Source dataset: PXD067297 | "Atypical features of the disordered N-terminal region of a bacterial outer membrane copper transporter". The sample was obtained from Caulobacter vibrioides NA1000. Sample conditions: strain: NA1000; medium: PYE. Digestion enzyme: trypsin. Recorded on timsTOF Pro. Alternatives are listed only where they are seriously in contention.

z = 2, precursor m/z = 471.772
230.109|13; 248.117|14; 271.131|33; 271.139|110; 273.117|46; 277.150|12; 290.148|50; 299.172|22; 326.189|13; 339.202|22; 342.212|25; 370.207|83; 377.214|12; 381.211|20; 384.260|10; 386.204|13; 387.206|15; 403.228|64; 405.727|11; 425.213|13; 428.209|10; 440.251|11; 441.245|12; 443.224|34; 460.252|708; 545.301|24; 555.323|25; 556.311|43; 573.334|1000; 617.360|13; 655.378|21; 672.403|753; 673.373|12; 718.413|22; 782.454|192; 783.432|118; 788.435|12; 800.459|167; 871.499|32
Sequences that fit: {"AAQVLGLDR": "99%"}
Modifications: none; Explained intensity: 92%; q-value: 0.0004; Source protein: Acetyltransferase (CCNA_01531, A0A0H3C9M8); Species: Caulobacter vibrioides; Residues whose order the peaks leave open: D8-R9
Annotated peaks:
- y5, 573.334
- y6, 672.403
- y4, 460.252
- y7-H2O, 782.454
- y7, 800.459
- y7-NH3, 783.432
- b3, 271.139
- b4, 370.207
- y3, 403.228
- y2, 290.148
- y2-NH3, 273.117
- y5-NH3, 556.311
- y4-NH3, 443.224
- y8, 871.499
- y5-H2O, 555.323
- a4, 342.212
- int(AQV), 299.172
- y6-NH3, 655.378
- y3-NH3, 386.204